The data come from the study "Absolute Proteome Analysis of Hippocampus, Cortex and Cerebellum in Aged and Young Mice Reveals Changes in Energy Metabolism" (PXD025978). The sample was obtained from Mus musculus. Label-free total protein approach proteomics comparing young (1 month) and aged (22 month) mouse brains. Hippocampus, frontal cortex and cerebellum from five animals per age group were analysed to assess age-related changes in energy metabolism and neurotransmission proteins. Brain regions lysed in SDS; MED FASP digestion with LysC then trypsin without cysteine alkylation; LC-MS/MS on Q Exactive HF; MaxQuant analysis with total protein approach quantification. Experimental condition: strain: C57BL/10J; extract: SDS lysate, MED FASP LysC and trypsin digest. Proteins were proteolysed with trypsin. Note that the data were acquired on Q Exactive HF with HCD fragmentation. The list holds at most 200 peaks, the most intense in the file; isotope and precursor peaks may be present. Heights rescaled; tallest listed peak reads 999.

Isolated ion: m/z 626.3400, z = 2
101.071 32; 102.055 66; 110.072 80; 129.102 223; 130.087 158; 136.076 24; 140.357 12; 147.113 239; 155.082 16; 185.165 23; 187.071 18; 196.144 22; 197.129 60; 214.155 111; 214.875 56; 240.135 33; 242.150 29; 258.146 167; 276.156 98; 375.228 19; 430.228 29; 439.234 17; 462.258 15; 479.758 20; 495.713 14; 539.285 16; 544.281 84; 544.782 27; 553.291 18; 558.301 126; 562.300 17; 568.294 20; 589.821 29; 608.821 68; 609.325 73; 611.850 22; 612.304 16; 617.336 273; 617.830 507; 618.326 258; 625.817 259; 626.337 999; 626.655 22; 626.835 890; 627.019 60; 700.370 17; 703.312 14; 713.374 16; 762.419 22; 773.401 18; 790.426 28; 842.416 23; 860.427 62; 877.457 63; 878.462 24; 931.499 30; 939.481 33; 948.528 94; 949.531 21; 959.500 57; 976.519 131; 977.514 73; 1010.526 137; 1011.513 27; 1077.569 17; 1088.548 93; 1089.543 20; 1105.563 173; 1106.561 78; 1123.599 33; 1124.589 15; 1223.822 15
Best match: QLASRYASVEK
Conf.: 0.99
Modifications: none | Molecular formula: C54H90N16O18 | Monoisotopic mass: 1250.6619 Da | Error: +2.8 ppm | Backbone bonds with an ion: 7 of 10 | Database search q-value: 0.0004 | Order not shown by the fragments: S4-A7
What each peak is: 147.113 -> y1; 276.156 -> y2; 375.228 -> y3; 462.258 -> y4; 939.481 -> y8; 1010.526 -> y9; 1123.599 -> y10; 562.300 -> y10++; 242.150 -> b2; 790.426 -> b7; 877.457 -> b8; 439.234 -> b8++; 976.519 -> b9; 1105.563 -> b10; 553.291 -> b10++; 129.102 -> y1-H2O; 130.087 -> y1-NH3; 258.146 -> y2-H2O; 539.285 -> b5-NH3; 773.401 -> b7-NH3; 860.427 -> b8-NH3; 430.228 -> b8-H2O++; 959.500 -> b9-NH3; 479.758 -> b9-H2O++; 1088.548 -> b10-NH3; 544.281 -> b10-H2O++; 101.071 -> a1; 214.155 -> a2; 948.528 -> a9; 1077.569 -> a10; 617.336 -> precursor-H2O++; 617.830 -> precursor-NH3++; 626.337 -> precursor++; 102.055 -> immonium E; 136.076 -> immonium Y; 544.782 -> b10-H2O++ isotope; 626.835 -> precursor++ isotope; 878.462 -> b8 isotope; 949.531 -> a9 isotope; 977.514 -> b9 isotope; 1089.543 -> b10-NH3 isotope; 1106.561 -> b10 isotope